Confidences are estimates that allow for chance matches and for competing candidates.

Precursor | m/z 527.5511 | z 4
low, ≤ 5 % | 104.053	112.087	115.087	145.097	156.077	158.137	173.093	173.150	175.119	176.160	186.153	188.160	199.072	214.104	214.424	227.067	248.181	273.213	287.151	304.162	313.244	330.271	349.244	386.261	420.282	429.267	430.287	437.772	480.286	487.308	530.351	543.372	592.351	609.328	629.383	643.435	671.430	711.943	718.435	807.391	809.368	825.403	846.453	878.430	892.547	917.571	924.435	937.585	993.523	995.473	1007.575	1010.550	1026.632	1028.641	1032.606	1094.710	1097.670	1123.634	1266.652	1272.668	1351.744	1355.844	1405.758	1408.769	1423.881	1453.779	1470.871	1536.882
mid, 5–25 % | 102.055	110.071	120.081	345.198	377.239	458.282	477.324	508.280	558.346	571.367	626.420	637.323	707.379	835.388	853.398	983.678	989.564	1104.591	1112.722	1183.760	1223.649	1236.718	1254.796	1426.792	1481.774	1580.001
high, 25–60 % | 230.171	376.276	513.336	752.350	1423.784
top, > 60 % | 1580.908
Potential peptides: {"(tmt)-FMEDTAAEK(tmt)LHK(tmt)": 0.99}
Modifications: a TMT 6/10/11-plex tag on the N-terminus, a TMT 6/10/11-plex tag on K9 and a TMT 6/10/11-plex tag on K12
Elemental formula: C86[13C]12H158N19[15N]3O26S
Precursor mass error: +0.0 ppm
Backbone bonds with an ion: 11 of 11
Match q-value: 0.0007
Protein match: Aminoacylase-1 (ACY1, Q03154)
Residues: 210-221
Species: Homo sapiens
Precursor neutral mass: 2106.175 Da
Peak assignments:
Imm-E	102.06
Imm-M	104.05
Imm-H	110.07
Imm-F	120.08
whole tag	230.17
a1	349.24
y1	376.28
b1	377.24
a2	480.29
b2	508.28
y2	513.34
int AEK(tmt)	558.35
a3	609.33
y3	626.42
int AAEK(tmt)	629.38
b3	637.32
int AEK(tmt)L	671.43
b4	752.35
a5	825.40
b5-H2O	835.39
b5	853.40
b6	924.44
y4	983.68
b7	995.47
y5-H2O	1094.71
y5	1112.72
y6	1183.76
y7	1254.80
y8	1355.84
a9	1453.78
y9	1470.87
b9	1481.77

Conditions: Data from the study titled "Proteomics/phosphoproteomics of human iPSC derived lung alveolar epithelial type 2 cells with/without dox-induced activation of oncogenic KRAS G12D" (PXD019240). The sample originates from Homo sapiens. Experimental condition: strain: iPSC line with NKX2-1 GFP and SFTPC tdTomato reporters; material: iPSC-derived alveolar epithelial type 2 cells; genotype: doxycycline-inducible KRAS G12D in AAVS1; extract: whole proteome; tmt mix: doxycycline vs vehicle. Peptides were generated by digestion with trypsin. Acquired on Q Exactive HF-X. Fragment m/z values are singly charged equivalents where a charge could be assigned, and as recorded otherwise.